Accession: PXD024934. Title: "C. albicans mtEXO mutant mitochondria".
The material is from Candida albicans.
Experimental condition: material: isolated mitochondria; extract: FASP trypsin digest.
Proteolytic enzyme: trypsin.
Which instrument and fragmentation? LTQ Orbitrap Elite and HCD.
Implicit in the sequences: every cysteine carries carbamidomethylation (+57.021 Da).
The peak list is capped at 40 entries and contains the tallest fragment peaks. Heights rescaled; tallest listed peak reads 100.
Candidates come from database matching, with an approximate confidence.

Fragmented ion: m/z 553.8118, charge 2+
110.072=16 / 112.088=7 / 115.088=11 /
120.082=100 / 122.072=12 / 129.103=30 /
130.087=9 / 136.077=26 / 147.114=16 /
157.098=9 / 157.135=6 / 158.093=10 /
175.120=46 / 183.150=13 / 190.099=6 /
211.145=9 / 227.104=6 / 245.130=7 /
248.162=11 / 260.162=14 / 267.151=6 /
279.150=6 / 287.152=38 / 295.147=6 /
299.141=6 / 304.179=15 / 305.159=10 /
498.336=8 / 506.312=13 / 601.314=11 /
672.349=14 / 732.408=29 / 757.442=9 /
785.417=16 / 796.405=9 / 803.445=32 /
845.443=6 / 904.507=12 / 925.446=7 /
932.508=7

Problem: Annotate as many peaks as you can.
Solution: 175.120: y1 +R, 506.312: y4 +ALF, 732.408: y6 +PE, 803.445: y7 +A, 304.179: b2 +FR, 601.314: b5 +APE, 672.349: b6 +A, 932.508: b8 +LF, 158.093: y1-NH3, 305.159: y2-NH3, 287.152: b2-NH3, 904.507: a8, 227.104: internal PE, 112.088: immonium R-NH3, 120.082: immonium F

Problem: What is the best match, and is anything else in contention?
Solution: FRAPEALFR
Probability correct: 99%
Lower-ranked matches: none close